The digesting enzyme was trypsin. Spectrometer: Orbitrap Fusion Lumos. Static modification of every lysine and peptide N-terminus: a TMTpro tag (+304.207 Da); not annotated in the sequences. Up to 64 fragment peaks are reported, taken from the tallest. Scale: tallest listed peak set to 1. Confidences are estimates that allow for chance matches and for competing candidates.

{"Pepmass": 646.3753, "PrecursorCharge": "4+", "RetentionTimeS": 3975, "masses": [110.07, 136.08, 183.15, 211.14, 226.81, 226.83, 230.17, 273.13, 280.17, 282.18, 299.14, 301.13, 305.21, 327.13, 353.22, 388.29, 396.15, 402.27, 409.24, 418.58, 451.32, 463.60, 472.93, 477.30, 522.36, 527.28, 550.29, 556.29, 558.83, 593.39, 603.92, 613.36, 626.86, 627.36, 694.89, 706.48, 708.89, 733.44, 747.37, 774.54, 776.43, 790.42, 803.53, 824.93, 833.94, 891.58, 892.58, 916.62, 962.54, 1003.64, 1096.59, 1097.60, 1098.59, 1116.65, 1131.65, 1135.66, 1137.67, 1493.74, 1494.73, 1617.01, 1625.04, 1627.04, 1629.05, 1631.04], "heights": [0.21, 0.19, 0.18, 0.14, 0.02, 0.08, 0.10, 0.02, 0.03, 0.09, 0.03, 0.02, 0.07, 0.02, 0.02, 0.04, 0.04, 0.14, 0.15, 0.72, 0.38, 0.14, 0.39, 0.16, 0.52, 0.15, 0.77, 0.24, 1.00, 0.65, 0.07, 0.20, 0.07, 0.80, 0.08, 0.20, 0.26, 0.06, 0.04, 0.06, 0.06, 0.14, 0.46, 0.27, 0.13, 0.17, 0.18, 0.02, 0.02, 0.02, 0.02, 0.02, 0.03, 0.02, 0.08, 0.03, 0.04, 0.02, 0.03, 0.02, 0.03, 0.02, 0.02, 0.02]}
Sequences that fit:
  DKTYHYYSLPLAAK, high
Mods: only the fixed ones
Calculated mass: 2581.4726 Da
Intensity explained: 74%
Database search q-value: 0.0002
Order not fixed by the main ion series: D1-T3
Peaks accounted for: 451.32 is y1, 522.36 is y2, 593.39 is y3, 706.48 is y4, 803.53 is y5, 402.27 is y5^2, 916.62 is y6, 1003.64 is y7, 477.30 is b3^2, 1116.65 is b4, 558.83 is b4^2, 627.36 is b5^2, 418.58 is b5^3, 708.89 is b6^2, 472.93 is b6^3, 790.42 is b7^2, 527.28 is b7^3, 833.94 is b8^2, 556.29 is b8^3, 824.93 is b8-18^2, 183.15 is int(LP-28), 211.14 is int(LP), 273.13 is int(YH-28), 282.18 is int(PLA), 299.14 is int(YY-28), 301.13 is int(YH), 327.13 is int(YY), 353.22 is int(PLAA), 110.07 is imm. H, 136.08 is imm. Y, 305.21 is cleaved tag